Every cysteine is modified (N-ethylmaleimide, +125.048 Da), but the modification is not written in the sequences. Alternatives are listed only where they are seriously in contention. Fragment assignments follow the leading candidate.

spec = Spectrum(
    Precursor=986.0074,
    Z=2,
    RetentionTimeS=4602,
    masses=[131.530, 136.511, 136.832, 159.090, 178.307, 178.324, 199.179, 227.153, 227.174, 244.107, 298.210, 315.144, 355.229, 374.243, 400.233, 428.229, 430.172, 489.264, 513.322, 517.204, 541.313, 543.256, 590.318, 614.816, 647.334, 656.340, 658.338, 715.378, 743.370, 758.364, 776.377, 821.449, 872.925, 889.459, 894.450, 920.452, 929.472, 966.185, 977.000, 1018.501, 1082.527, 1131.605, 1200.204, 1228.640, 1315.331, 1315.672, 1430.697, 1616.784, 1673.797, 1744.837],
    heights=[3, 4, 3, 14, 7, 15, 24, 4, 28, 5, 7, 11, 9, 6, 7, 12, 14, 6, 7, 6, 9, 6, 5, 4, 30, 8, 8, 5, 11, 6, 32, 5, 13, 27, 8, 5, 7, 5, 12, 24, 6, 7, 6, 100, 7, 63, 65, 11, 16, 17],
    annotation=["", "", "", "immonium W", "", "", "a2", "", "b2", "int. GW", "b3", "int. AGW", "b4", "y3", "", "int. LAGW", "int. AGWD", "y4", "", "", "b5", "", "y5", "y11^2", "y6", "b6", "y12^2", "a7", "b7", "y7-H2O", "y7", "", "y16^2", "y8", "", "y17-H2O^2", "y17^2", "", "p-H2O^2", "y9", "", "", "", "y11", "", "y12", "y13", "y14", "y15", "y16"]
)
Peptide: ILAGWDSPIEIEGTDQVK
Est. probability: 0.99
Monoisotopic mass: 1969.9997 Da | Cleavages seen: 14 of 17 | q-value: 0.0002 | Observed mass: 1970.000 Da | Termini: one end was not made by the enzyme

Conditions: Organisms in this study: Yarrowia lipolytica and Rhodotorula toruloides. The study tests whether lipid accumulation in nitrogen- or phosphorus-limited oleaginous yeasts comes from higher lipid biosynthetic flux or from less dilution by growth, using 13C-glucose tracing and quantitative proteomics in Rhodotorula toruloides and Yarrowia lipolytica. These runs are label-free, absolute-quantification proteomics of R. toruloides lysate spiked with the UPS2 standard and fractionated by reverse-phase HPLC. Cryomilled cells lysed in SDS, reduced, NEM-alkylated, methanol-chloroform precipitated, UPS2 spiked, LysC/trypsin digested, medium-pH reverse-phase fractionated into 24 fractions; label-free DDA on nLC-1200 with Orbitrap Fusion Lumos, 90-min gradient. The sample: strain: IFO0880; material: cells; method: label-free data-dependent acquisition, Orbitrap Fusion Lumos. Proteolysis was carried out with trypsin. Precursor fragmentation: HCD.